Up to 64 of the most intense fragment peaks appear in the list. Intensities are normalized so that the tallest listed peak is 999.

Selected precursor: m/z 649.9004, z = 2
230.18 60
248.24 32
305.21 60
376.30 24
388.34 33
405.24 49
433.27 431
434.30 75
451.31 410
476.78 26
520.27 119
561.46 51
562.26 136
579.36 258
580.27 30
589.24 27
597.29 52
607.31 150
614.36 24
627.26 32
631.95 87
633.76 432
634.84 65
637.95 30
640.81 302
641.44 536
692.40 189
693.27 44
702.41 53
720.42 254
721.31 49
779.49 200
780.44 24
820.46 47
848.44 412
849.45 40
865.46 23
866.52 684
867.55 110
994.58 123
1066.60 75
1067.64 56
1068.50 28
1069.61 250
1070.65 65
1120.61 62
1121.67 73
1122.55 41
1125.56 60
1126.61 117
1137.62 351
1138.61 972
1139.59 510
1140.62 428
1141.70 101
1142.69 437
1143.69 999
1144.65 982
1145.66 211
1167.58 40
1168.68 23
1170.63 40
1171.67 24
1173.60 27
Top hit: [+304.2071]-AGSSLQK[+304.2071]
Confidence in the match: 0.99
Competing matches: none found
Modifications: a TMTpro tag on the N-terminus and a TMTpro tag on K7 | Molecular formula: C44[13C]14H101N11[15N]4O17 | Calculated mass: 1297.7851 Da | Error: +0.9 ppm | Backbone bonds with an ion: 6 of 6 | Protein: Pre-mRNA-splicing factor ATP-dependent RNA helicase DHX16 (DHX16, O60231) | Measured neutral mass: 1297.786 Da
Explained peaks:
376.30	b1
405.24	a2
433.27	b2
451.31	y1
520.27	b3
562.26	y2-NH3
579.36	y2
580.27	y2 iso1
589.24	b4-H2O
607.31	b4
640.81	prec-H2O 2+
692.40	y3
693.27	y3 iso1
702.41	b5-H2O
720.42	b5
721.31	b5 iso1
779.49	y4
780.44	y4 iso1
820.46	a6
848.44	b6
866.52	y5
867.55	y5 iso1

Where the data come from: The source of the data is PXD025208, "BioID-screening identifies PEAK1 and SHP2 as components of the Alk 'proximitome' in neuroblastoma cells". Sampled organism(s): Homo sapiens. Sample details: strain: neuroblastoma cell line expressing inducible ALK-BirA*; material: cells; extract: streptavidin pull-down of biotinylated proteins. Peptides were produced with trypsin as the protease. The instrument was Orbitrap Fusion Lumos, and the fragmentation method was CID. Fragment m/z values are accurate only to about 0.5.